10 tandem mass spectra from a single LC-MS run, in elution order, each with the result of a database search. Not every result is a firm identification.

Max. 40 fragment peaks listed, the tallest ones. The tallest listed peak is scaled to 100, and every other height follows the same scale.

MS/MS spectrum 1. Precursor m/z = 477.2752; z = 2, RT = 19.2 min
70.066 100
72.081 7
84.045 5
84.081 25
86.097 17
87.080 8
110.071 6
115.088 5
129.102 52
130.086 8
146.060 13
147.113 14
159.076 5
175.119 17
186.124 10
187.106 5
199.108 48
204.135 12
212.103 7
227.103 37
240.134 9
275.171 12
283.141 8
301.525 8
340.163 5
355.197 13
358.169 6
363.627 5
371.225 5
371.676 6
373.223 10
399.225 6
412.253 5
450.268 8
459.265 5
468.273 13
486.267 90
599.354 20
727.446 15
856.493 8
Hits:
* PEKIPNAGK | 99%
Peaks accounted for: y(1) +K 147.113 | y(2) +G 204.135 | y(3) +A 275.171 | y(5) +PN 486.267 | y(6) +I 599.354 | y(7) +K 727.446 | y(8) +E 856.493 | b(2) +PE 227.103 | b(3) +K 355.197 | y(1)-H2O 129.102 | y(1)-NH3 130.086 | y(2)-H2O 186.124 | y(2)-NH3 187.106 | b(4)-H2O 450.268 | a(2) 199.108 | internal-PN 212.103 | internal-PNA 283.141 | internal-PNAG 340.163 | imm(P) 70.066 | imm(E-H2O) 84.045 | imm(K-NH3) 84.081 | imm(L/I) 86.097

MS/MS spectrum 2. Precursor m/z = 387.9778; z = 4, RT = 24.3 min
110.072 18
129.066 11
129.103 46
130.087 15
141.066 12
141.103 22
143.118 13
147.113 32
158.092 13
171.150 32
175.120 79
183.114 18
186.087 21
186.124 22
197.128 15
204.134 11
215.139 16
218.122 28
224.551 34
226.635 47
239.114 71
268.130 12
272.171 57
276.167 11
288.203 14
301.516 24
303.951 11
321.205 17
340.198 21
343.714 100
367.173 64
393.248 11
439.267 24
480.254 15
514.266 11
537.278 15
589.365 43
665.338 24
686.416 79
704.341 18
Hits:
* THQIGQVVPGK(cam)VTK | 70%
Peaks accounted for: y(1) +K 147.113 | y(5) 589.365 | y(5)^3 197.128 | y(6) +P 686.416 | y(6)^2 343.714 | y(7)^2 +V 393.248 | b(2) +TH 239.114 | b(3) +Q 367.173 | b(4) +I 480.254 | b(5) +G 537.278 | b(6) +Q 665.338 | y(1)-H2O 129.103 | y(1)-NH3 130.087 | internal-GQ-CO 158.092 | internal-GQ 186.087 | internal-PGK(cam) 340.198 | internal-VPGK(cam) 439.267 | imm(H) 110.072

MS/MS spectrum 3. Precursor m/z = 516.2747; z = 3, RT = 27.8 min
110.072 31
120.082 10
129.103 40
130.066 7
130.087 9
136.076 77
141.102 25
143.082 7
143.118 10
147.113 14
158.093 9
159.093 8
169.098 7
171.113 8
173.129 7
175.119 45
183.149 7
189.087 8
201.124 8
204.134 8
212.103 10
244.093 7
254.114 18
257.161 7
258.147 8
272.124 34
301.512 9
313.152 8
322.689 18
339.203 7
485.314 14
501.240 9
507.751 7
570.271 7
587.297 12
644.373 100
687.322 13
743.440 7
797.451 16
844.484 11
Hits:
* (cam)-KVAC(cam)AYPNTPLQK | 20%
* K(cam)VAC(cam)AYPNTPLQK | 15%
Localization is not certain.
Peaks accounted for, assuming the first: y(1) +K 147.113 | y(4) +PLQ 485.314 | y(7) +PNT 797.451 | b(5) 587.297 | y(1)-H2O 129.103 | y(1)-NH3 130.087 | y(2)-H2O 257.161 | y(2)-NH3 258.147 | b(3)-NH3 339.203 | b(5)-NH3 570.271 | internal-PNT 313.152 | imm(Y) 136.076

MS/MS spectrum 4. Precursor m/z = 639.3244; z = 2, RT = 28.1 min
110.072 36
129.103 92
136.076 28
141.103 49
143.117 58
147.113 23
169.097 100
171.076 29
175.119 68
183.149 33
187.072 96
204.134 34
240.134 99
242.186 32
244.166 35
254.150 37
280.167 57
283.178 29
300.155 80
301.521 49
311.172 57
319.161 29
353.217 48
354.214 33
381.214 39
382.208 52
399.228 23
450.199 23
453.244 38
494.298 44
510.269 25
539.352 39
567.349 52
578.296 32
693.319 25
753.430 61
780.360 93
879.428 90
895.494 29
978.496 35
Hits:
* EGLVVSDKMD(cam)K | 65%
* EGLVVSDKM(cam)DK | 5%
Localization is not certain.
Peaks accounted for, assuming the first: y(1) +K 147.113 | y(2) +D(cam) 319.161 | y(3) +M 450.199 | y(4) +K 578.296 | y(5) +D 693.319 | y(6) +S 780.360 | y(7) +V 879.428 | y(8) +V 978.496 | b(2) +EG 187.072 | b(3) +L 300.155 | b(4) +V 399.228 | y(1)-H2O 129.103 | b(4)-H2O 381.214

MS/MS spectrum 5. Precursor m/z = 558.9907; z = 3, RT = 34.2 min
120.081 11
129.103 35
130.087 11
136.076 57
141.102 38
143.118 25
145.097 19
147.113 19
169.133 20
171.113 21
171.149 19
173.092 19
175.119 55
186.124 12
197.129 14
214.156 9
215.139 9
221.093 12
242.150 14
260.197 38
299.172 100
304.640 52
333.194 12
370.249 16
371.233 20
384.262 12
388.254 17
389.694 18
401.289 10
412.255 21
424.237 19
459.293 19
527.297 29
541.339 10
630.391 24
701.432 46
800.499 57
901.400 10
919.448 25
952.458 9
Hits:
* KSYK(cam)DPVVATQIIR | 25%
* K(cam)SYKDPVVATQIIR | 10%
Localization is not certain.
Peaks accounted for, assuming the first: y(1) +R 175.119 | y(3) +II 401.289 | y(5) +TQ 630.391 | y(6) +A 701.432 | y(7) +V 800.499 | y(3)-NH3 384.262 | internal-VVAT 371.233 | imm(Y) 136.076

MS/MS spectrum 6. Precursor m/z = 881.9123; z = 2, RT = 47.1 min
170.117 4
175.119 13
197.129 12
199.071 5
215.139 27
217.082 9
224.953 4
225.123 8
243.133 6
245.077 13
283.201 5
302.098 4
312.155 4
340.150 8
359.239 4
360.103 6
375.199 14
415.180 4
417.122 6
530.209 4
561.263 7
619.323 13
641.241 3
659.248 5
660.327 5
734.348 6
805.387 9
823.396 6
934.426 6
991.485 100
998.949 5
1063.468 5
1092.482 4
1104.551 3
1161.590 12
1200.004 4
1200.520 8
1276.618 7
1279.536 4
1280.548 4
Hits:
* EIDEDGLPAYVADGE(me)R | 85%
Peaks accounted for: y(1) +R 175.119 | y(3) +GE(me) 375.199 | y(5) +AD 561.263 | y(6) +V 660.327 | y(7) +Y 823.396 | y(9) +PA 991.485 | y(11) +GL 1161.590 | y(12) +D 1276.618 | b(2) +EI 243.133 | b(6) 659.248 | y(7)-H2O 805.387 | b(2)-H2O 225.123 | b(3)-H2O 340.150 | b(6)-H2O 641.241 | a(2) 215.139 | internal-DE-CO 217.082 | internal-DE 245.077 | internal-EDG 302.098 | internal-DED 360.103 | internal-EDGL 415.180 | internal-DEDG 417.122

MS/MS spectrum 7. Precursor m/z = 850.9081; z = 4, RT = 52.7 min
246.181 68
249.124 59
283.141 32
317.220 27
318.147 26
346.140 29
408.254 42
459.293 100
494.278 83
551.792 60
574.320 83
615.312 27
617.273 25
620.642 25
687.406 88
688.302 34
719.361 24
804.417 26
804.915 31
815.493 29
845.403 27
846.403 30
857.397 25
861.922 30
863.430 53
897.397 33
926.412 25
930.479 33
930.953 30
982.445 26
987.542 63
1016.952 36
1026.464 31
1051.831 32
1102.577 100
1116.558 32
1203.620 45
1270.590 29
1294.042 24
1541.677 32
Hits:
* FTDTGNKVFEC(cam)ELHDGLSFTN(deam)GDKLDAAAVK | 99%
Peaks accounted for: y(2) +VK 246.181 | y(3) +A 317.220 | y(5) +AA 459.293 | y(6) +D 574.320 | y(7) +L 687.406 | y(8) +K 815.493 | y(8)^2 408.254 | y(10) +GD 987.542 | y(10)^2 494.278 | y(11) +N(deam) 1102.577 | y(11)^2 551.792 | y(12) +T 1203.620 | y(14)^2 +SF 719.361 | y(16)^2 +GL 804.417 | y(17)^2 +D 861.922 | y(18)^3 +H 620.642 | b(2) +FT 249.124 | b(8) 863.430 | b(13) 1541.677 | b(15)^2 +HD 897.397 | b(17)^2 +GL 982.445 | b(3)-H2O 346.140 | b(8)-H2O 845.403 | b(18)-H2O^2 1016.952 | precursor-H2O^4 846.403 | y(16)^2 13C 804.915

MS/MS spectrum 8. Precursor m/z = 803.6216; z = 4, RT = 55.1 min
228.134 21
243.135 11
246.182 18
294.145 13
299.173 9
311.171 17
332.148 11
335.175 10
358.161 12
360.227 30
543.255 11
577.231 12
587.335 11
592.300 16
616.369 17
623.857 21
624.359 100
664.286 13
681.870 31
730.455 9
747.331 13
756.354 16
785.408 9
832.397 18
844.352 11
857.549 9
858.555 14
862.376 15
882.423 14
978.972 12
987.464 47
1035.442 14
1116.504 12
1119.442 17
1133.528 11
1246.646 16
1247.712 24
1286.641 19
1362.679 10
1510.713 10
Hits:
* AN(deam)GAFDPSTMGSVPNVGLMAQKAEEYGSHDK picked at isotope +2 | 60%
Peaks accounted for: y(5) 543.255 | y(9) 1035.442 | y(13)^2 747.331 | y(15)^2 +GL 832.397 | y(18)^2 +PNV 987.464 | b(6) 577.231 | y(18)-NH3^2 978.972 | b(9)-H2O 844.352 | b(12)-H2O 1119.442 | internal-VPN 311.171

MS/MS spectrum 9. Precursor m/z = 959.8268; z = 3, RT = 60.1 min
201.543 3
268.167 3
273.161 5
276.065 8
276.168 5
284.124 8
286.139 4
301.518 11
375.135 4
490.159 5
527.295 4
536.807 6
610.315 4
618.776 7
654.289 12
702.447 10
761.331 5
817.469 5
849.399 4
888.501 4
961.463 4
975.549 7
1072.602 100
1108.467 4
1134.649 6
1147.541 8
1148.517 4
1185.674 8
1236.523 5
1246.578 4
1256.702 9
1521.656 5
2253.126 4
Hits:
* DC(cam)VDALDRYQAVDVAIPSADTIIVTR picked at isotope +1 | 99%
Peaks accounted for: y(2) +TR 276.168 | y(6) 702.447 | y(7) +D 817.469 | y(8) +A 888.501 | y(9) +S 975.549 | y(10) +P 1072.602 | y(10)^2 536.807 | y(11) +I 1185.674 | y(12) +A 1256.702 | b(2) +DC(cam) 276.065 | b(3) +V 375.135 | b(4) +D 490.159 | b(9) 1108.467 | b(10) +Q 1236.523 | b(10)^2 618.776 | b(11)^2 +A 654.289 | b(13) +VD 1521.656 | b(13)^2 761.331 | internal-VDA 286.139

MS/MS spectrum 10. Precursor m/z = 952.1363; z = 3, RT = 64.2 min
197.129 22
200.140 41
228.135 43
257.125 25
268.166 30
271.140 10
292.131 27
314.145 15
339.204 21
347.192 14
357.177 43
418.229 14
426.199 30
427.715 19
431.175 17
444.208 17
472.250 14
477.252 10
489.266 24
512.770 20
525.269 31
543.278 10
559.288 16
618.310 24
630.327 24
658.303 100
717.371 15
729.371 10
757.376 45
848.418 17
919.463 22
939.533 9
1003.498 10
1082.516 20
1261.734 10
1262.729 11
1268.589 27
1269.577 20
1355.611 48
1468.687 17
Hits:
* (cam)-VAESVDVPVAAYQISGEYAMVEAAAEK | 75%
Peaks accounted for: y(3) +AEK 347.192 | y(4) +A 418.229 | y(5) +A 489.266 | y(6) +E 618.310 | y(7) +V 717.371 | y(8) +M 848.418 | y(9) +A 919.463 | y(10) +Y 1082.516 | y(12) +GE 1268.589 | y(13) +S 1355.611 | y(14) +I 1468.687 | b(2) +(cam)-VA 228.135 | b(3) +E 357.177 | b(4) +S 444.208 | b(5) +V 543.278 | b(6) +D 658.303 | b(7) +V 757.376 | b(4)-H2O 426.199 | b(5)-H2O 525.269 | a(2) 200.140 | internal-VP 197.129 | internal-PVA 268.166 | internal-YQ 292.131 | internal-PVAA 339.204 | internal-ESVD 431.175 | internal-PVAAYQ 630.327

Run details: Organism(s): Streptomyces peucetius subsp. caesius. The proteins had been digested by trypsin. Acquired on Q Exactive HF with HCD.